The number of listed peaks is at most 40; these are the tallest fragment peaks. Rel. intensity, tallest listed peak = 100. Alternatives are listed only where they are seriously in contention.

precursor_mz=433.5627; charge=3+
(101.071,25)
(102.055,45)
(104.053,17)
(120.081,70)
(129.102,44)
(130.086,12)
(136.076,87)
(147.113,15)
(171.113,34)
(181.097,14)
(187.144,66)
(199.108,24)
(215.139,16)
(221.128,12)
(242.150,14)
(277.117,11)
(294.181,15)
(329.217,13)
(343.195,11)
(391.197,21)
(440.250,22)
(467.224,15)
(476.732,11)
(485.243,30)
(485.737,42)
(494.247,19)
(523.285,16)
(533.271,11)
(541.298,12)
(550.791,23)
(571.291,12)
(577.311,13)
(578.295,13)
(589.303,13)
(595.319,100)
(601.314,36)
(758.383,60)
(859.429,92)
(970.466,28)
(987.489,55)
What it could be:
1. PTLQTYYREK [firm, 99%]
Modifications: none
Precursor mass error: -0.3 ppm
Share of listed intensity explained: 83%
From protein: Large ribosomal subunit protein uL5 (rplE, B2UQM3)
Order not fixed by the main ion series: Y7-E9
Peak assignments:
immonium Q 101.071
immonium E 102.055
y1-H2O+ 129.102
y1-NH3+ 130.086
immonium Y 136.076
y1+ 147.113
a2+ 171.113
b2-H2O+ 181.097
TL-CO internal 187.144
b2+ 199.108
TL internal 215.139
LQ internal 242.150
b3-H2O+ 294.181
TLQ internal 343.195
b4+ 440.250
y7-H2O++ 485.243
y7-NH3++ 485.737
y7++ 494.247
b5-H2O+ 523.285
b5+ 541.298
y8++ 550.791
y4-H2O+ 577.311
y4-NH3+ 578.295
y4+ 595.319
y9++ 601.314
y5+ 758.383
y6+ 859.429
y7-NH3+ 970.466
y7+ 987.489

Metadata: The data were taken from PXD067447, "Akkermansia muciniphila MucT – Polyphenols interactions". Origin (species): Akkermansia muciniphila ATCC BAA-835. Experimental condition: strain: MucT (ATCC BAA-835); material: cells; medium: basal medium; treatment: vehicle control; time: 21 h. The protease here was trypsin. Note that the data were acquired on Orbitrap Exploris 480 with HCD fragmentation.